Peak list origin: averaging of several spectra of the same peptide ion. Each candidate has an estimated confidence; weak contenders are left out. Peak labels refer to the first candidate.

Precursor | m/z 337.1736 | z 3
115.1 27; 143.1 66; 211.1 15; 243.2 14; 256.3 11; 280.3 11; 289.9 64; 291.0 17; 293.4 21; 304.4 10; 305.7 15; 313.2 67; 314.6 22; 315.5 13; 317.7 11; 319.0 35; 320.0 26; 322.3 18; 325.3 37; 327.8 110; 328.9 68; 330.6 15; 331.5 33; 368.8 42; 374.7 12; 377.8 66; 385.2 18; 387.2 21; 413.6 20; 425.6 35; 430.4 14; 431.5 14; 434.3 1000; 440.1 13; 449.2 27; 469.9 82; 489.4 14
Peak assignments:
y3+ 387.2
y5++ 313.2
y6++ 377.8
y7++ 434.3
y8++ 469.9
b2+ 143.1
a2+ 115.1
Suggested sequence: AALETHPDR (99%)
Modifications: none
Theoretical neutral mass: 1008.4989 Da
Matched intensity: 63%
Cleavages seen: 5 of 8
From protein: Uncharacterized J domain-containing protein C63.13 (SPCC63.13, Q9Y7T9)
Protein's organism: Schizosaccharomyces pombe
Order not fixed by the main ion series: T5-H6, P7-R9

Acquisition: Biological source: Schizosaccharomyces pombe. Which fragmentation method? CID. Fragment tolerance: 0.5 m/z.